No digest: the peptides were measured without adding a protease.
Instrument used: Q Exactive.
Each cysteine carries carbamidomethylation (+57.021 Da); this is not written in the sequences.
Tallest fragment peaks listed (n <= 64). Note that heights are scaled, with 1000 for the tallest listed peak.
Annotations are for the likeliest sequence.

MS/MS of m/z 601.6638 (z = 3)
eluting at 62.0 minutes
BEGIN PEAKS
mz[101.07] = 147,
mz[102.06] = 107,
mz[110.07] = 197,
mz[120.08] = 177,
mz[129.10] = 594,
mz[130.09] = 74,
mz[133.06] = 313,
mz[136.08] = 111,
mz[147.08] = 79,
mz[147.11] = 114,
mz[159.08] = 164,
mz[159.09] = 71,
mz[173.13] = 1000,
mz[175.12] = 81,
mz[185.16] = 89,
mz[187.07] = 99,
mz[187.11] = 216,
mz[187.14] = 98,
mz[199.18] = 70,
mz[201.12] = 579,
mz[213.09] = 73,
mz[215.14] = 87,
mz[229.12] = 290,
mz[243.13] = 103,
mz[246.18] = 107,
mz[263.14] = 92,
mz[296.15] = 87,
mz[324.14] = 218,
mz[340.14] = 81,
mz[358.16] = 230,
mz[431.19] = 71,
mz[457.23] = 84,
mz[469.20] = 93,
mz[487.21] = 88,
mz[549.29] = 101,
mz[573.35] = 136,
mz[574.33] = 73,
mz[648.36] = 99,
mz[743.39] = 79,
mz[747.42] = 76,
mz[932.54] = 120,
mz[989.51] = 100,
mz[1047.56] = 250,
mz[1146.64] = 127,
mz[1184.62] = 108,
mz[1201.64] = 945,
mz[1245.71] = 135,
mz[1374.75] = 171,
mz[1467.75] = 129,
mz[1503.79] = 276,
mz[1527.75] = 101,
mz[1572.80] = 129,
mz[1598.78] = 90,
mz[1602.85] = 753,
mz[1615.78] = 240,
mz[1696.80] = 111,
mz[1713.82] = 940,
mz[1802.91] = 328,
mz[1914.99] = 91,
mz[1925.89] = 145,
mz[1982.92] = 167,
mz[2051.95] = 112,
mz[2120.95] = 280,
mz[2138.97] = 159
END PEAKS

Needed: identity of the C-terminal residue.
Lysine, K.

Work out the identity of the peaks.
{"147.11": "y(1) +K", "246.18": "y(2) +V", "549.29": "y(5) +SSE", "648.36": "y(6) +V", "747.42": "y(7) +V", "932.54": "y(9) +GK", "1047.56": "y(10) +D", "1146.64": "y(11) +V", "1245.71": "y(12) +V", "1374.75": "y(13) +E", "1503.79": "y(14) +E", "1602.85": "y(15) +V", "201.12": "b(2) +TV", "129.10": "y(1)-H2O", "130.09": "y(1)-NH3", "743.39": "y(14)-H2O^2+", "173.13": "a(2)", "358.16": "int. VEE", "457.23": "int. VVEE", "102.06": "immonium E"}

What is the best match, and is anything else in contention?
* TVVEEVVDGKVVSSEVK	99%

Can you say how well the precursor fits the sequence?
m/z (calc) = 601.6630; error = +1.3 ppm.

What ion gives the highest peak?
The signal at m/z 173.13 corresponds to a(2), namely the first 2 residues (TV), charge 1+, minus CO.

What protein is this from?
Keratin, type I cytoskeletal 20 (Krt20, Q9D312), residues 409 to 425.